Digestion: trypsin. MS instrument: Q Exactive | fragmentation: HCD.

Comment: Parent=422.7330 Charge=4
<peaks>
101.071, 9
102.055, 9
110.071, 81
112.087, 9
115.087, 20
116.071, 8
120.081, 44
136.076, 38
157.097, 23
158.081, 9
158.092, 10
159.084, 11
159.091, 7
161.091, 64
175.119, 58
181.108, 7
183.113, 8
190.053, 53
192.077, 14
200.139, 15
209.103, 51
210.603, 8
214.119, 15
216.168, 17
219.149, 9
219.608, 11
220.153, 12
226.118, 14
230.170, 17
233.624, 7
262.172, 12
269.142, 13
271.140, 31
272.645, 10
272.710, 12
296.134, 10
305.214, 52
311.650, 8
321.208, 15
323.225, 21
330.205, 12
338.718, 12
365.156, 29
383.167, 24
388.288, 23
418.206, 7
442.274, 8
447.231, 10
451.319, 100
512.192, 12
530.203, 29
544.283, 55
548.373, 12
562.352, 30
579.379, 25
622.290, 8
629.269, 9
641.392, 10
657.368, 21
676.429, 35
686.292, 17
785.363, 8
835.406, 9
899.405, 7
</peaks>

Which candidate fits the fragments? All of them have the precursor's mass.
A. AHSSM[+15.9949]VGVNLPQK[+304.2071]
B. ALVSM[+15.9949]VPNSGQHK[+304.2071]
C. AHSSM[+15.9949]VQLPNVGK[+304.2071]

Option A: AHSSM[+15.9949]VGVNLPQK[+304.2071].

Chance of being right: 99%
Peak labels: [(101.071, "Imm-Q"), (110.071, "Imm-H"), (181.108, "a2"), (209.103, "b2"), (271.140, "internal-GVN"), (296.134, "b3"), (305.214, "cleaved tag"), (330.205, "y3-NH3^2"), (338.718, "y3^2"), (365.156, "b4-H2O"), (383.167, "b4"), (451.319, "y1"), (512.192, "b5-H2O"), (530.203, "b5"), (562.352, "y2-NH3"), (579.379, "y2"), (622.290, "b7-CH4SO"), (629.269, "b6"), (676.429, "y3"), (686.292, "b7"), (785.363, "b8"), (835.406, "b9-CH4SO"), (899.405, "b9")]